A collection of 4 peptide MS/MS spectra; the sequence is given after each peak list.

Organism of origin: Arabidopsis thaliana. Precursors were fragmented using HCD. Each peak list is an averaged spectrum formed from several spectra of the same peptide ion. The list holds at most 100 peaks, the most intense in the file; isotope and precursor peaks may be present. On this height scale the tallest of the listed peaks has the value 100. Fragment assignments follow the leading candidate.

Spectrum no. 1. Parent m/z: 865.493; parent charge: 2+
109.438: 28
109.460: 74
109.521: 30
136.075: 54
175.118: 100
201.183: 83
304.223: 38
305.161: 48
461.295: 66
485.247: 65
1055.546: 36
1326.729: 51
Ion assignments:
  175.118 y1
  485.247 y3
  1055.546 y9
  461.295 b2
  305.161 y2-NH3
  136.075 imm(Y)
Putative peptide: [iTRAQ8plex]-VGLTGLTVAEYFR, probability 0.90

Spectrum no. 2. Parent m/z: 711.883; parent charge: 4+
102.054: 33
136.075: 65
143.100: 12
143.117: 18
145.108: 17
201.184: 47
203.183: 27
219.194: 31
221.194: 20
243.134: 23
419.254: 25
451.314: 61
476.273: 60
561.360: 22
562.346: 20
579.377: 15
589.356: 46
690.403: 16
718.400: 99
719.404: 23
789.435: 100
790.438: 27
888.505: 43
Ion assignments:
  451.314 y1
  579.377 y2
  419.254 b1
  476.273 b2
  589.356 b3
  718.400 b4
  789.435 b5
  888.505 b6
  562.346 y2-NH3
  690.403 y3-H2O
  561.360 a3
  243.134 int. LE
  102.054 imm(E)
  136.075 imm(Y)
  719.404 b4 isotope
  790.438 b5 isotope
Putative peptide: [iTRAQ8plex]-NGLEAVIESDLQGLTEYEQK[iTRAQ8plex], probability 0.90

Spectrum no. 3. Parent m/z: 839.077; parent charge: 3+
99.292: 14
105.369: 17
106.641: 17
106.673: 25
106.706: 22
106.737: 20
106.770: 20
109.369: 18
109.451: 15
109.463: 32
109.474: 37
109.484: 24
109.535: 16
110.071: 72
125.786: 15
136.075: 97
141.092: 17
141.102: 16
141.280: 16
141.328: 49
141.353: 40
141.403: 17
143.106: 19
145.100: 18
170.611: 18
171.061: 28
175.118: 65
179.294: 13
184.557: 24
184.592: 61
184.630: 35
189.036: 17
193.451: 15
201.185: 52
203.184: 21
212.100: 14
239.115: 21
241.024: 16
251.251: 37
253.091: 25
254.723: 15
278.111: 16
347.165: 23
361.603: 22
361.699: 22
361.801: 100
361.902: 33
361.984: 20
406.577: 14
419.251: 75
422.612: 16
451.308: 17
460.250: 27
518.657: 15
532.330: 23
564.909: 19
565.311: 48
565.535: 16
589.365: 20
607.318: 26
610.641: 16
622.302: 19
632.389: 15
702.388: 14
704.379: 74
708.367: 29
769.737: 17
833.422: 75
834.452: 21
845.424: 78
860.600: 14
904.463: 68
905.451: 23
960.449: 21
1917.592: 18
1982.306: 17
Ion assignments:
  175.118 y1
  347.165 y3
  460.250 y4
  607.318 y5
  708.367 y6
  845.424 y7
  960.449 y8
  419.251 b1
  532.330 b2
  589.365 b3
  704.379 b4
  833.422 b5
  904.463 b6
  110.071 imm(H)
  136.075 imm(Y)
Putative peptide: [iTRAQ8plex]-NLGDEAYNNFLDHTFLGDR, probability 0.99

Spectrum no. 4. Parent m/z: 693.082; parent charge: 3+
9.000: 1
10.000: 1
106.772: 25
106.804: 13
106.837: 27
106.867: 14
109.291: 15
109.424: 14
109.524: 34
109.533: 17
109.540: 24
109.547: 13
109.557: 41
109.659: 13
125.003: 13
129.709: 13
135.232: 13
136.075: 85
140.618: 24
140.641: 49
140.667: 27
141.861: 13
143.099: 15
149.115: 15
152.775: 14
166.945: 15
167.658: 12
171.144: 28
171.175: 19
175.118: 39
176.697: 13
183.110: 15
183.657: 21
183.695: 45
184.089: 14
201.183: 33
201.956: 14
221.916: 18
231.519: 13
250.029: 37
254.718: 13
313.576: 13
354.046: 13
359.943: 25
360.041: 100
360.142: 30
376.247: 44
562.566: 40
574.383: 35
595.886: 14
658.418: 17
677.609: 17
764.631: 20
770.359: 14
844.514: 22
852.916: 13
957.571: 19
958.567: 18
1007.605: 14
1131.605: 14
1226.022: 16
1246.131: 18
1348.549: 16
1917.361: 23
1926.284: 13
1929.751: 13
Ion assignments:
  175.118 y1
  658.418 y6
  957.571 y9
  376.247 b1
  574.383 b3
  844.514 b7
  136.075 imm(Y)
  958.567 y9 isotope
Putative peptide: [iTRAQ8plex]-AVVVGGGYIGLELSAVLR, probability 0.90